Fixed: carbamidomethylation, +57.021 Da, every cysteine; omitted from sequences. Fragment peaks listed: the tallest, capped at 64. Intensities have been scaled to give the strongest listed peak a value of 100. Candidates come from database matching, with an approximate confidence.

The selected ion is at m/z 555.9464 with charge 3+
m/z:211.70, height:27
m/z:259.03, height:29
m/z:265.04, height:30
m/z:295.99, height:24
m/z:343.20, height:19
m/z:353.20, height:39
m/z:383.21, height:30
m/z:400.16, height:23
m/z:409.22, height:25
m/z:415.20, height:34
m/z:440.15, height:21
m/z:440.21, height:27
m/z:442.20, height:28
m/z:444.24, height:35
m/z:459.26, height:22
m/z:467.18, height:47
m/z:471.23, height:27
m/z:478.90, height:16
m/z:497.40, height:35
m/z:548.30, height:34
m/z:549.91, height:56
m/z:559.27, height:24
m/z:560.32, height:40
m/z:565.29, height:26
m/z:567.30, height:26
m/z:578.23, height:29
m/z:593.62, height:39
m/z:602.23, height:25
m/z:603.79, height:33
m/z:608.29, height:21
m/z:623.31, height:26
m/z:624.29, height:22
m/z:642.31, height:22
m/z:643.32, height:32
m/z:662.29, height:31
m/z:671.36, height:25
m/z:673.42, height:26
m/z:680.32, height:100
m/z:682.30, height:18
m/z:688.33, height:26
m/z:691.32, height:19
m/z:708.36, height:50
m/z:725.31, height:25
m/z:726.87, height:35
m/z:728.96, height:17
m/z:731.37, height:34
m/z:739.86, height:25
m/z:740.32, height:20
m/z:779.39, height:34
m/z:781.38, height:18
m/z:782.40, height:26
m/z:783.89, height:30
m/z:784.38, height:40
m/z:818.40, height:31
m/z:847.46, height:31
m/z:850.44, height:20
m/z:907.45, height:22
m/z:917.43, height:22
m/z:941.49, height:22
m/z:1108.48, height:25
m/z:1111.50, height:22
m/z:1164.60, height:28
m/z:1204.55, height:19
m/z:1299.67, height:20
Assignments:
343.20 → b3
440.21 → b4-18
559.27 → b5
565.29 → y4
642.31 → b6-18
680.32 → y5
779.39 → y6
783.89 → y13^2
784.38 → y13^2 iso1
907.45 → y7
Rank 1: VDKDTTVQVDMMKR
ID confidence: 99%
Modifications: none; Precursor error: -3.1 ppm; Share of listed intensity explained: 19%; Precursor neutral mass: 1664.817 Da

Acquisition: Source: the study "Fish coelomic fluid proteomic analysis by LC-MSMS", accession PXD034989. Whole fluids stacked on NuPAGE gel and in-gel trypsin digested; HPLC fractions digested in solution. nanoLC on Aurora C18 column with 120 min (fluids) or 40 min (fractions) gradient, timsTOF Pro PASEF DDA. Proteolysis: trypsin. The mass spectrometer used for acquisition was timsTOF Pro.